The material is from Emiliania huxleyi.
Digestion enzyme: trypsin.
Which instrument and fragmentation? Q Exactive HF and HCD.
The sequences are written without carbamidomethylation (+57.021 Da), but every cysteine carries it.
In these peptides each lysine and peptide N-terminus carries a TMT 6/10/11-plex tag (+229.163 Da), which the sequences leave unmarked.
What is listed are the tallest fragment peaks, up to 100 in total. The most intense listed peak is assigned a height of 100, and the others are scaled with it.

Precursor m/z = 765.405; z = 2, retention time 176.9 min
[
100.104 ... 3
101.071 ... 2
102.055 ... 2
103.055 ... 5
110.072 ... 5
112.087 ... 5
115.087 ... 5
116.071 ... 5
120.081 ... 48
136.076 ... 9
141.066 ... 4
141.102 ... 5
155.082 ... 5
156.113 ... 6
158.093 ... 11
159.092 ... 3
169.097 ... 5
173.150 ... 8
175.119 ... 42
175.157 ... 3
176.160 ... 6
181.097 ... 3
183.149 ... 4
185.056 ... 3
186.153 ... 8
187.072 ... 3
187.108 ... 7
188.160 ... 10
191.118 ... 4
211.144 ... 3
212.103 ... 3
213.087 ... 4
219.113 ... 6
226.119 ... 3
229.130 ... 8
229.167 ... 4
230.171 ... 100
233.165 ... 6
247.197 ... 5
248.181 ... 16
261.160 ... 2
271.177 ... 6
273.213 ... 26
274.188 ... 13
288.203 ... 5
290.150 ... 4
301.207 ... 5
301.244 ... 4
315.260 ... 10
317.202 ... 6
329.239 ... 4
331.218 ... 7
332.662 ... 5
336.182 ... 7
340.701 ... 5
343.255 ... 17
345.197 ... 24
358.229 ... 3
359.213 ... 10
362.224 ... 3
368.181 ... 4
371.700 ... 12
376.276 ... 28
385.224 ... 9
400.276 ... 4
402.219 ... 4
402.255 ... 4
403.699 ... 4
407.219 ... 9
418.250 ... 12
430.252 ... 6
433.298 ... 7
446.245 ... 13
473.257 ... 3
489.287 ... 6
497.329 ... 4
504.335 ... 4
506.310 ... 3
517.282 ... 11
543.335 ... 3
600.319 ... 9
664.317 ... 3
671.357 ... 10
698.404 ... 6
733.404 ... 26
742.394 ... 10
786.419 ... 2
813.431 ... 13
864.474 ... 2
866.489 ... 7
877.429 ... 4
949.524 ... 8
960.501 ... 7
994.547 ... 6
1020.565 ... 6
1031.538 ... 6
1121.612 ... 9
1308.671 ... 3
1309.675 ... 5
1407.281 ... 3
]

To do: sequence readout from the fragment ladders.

In neutral form, the 2+ precursor at m/z 765.405 has a mass of 1528.795 Da.

y fragments, read from the C-terminus, starting with one water and one proton (19.018):
y1 175.119: +156.101 = R
y2 288.203: +113.084 = L/I
y4 506.310: +218.107 = a gap consistent with A + F
y ion 866.489: +360.179 = a gap (residues unknown)
The gap from the last y ion to the whole peptide (MH+) is 663.31, which corresponds to a gap (residues unknown)

Series: b; read from: N-terminus; start: a proton (1.007):
b1 345.197: +344.190 = D with the terminal +229.16
b2 446.245: +101.048 = T
b3 517.282: +71.037 = A
b4 664.317: +147.035 = M(+15.99)
b ion 877.429: +213.112 = a gap consistent with G + R, or N + V

b 877.429 plus y 506.310 differs from the neutral mass plus two protons by 147.07 = F

So far the sequence reads DTAM(ox)(213.112 Da)F(218.107 Da)LR, with masses in place of the unread parts. L stands for leucine or isoleucine, which have the same mass.

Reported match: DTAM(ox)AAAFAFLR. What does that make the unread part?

The gap of 213.112 is AAA, calculated 213.111.
The gap of 218.107 is AF, calculated 218.106.
Calculated mass 1528.791 Da; observed 1528.795 Da.

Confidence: high, 99%
Interpreted peaks: 112.087 R-NH3 immonium | 120.081 F immonium | 158.093 y1-NH3 | 175.119 y1 | 230.171 cleaved tag | 271.177 y2-NH3 | 288.203 y2 | 290.150 int(AAF) | 317.202 a1 | 345.197 b1 | 418.250 a2 | 446.245 b2 | 489.287 a3 | 506.310 y4 | 517.282 b3 | 600.319 b4-CH4SO | 664.317 b4 | 671.357 b5-CH4SO | 733.404 precursor-CH4SO^2+ | 742.394 b6-CH4SO | 813.431 b7-CH4SO | 866.489 y8 | 877.429 b7 | 949.524 y9-CH4SO | 960.501 b8-CH4SO | 1020.565 y10-CH4SO | 1031.538 b9-CH4SO | 1121.612 y11-CH4SO